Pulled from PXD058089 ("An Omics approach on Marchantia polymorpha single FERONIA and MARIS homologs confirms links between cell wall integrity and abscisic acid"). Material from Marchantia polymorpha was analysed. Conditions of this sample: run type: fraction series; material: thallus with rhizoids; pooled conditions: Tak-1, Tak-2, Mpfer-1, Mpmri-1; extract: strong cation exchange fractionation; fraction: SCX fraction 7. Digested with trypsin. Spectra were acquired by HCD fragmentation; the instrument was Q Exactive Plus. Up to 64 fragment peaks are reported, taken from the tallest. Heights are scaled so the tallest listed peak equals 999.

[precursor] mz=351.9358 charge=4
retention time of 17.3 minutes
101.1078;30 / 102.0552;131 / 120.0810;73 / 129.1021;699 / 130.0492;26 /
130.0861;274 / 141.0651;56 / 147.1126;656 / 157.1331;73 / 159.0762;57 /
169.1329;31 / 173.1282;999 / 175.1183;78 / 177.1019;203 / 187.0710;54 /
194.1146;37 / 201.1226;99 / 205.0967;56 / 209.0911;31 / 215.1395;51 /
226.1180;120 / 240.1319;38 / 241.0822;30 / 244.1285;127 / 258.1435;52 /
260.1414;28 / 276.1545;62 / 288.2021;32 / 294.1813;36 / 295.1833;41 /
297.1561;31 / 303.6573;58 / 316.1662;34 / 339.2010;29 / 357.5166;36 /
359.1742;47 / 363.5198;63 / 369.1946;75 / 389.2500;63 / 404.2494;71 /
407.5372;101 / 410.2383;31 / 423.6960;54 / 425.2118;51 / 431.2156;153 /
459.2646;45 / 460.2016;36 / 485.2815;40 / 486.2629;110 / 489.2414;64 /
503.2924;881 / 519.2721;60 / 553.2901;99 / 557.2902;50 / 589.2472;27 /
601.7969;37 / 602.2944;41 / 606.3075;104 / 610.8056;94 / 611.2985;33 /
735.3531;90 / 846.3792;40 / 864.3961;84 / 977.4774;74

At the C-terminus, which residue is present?
K (lysine).

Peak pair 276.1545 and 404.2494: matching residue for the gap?
The peaks are 128.0949 apart, matching lysine (K) with residue mass 128.0950.

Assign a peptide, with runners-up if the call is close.
LADKIEESDKEK (0.99)

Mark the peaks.
147.1126 y1, 276.1545 y2, 404.2494 y3, 519.2721 y4, 260.1414 y4++, 606.3075 y5, 303.6573 y5++, 735.3531 y6, 864.3961 y7, 977.4774 y8, 489.2414 y8++, 553.2901 y9++, 369.1946 y9+++, 610.8056 y10++, 407.5372 y10+++, 431.2156 y11+++, 129.1021 y1-H2O, 130.0861 y1-NH3, 258.1435 y2-H2O, 194.1146 y3-NH3++, 359.1742 y6-H2O++, 846.3792 y7-H2O, 423.6960 y7-H2O++, 601.7969 y10-H2O++, 602.2944 y10-NH3++, 410.2383 b4-H2O, 157.1331 a2, 460.2016 internal-ESDK, 101.1078 K immonium, 102.0552 E immonium

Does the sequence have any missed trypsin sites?
2, after K4 and K10.